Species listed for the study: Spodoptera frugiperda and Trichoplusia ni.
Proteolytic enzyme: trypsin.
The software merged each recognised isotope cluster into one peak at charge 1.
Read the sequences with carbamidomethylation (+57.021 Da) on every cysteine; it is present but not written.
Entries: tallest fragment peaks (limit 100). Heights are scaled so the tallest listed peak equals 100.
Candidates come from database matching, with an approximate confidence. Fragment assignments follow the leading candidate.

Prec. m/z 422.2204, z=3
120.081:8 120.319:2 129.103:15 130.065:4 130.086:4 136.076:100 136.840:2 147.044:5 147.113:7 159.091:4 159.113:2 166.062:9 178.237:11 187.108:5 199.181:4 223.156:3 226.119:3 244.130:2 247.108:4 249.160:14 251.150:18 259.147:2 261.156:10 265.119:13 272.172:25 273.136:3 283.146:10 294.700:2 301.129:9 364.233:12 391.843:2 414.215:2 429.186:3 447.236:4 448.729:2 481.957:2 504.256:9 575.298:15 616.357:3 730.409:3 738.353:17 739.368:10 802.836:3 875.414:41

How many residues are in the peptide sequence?
It contains 10 residues.

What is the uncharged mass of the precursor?
It comes to 1263.639 Da, via (m/z − 1.00728) × 3.

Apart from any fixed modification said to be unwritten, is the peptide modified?
Nope.

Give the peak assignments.
129.103	y1-H2O
130.086	y1-NH3
136.076	imm. Y
147.113	y1
159.091	imm. W
223.156	internal-IH-CO
244.130	y2-NH3
249.160	a2
251.150	internal-IH
259.147	b2-H2O
261.156	y2
273.136	internal-HY-CO
301.129	internal-HY
364.233	internal-LIH
414.215	internal-IHY
429.186	internal-HYAG
447.236	y3
504.256	y4
575.298	y5
738.353	y6
875.414	y7

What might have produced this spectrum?
  YLIHYAGWNK (prob. 0.99)

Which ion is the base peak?
The identity of the m/z 136.076 peak is imm. Y: the immonium ion of tyrosine.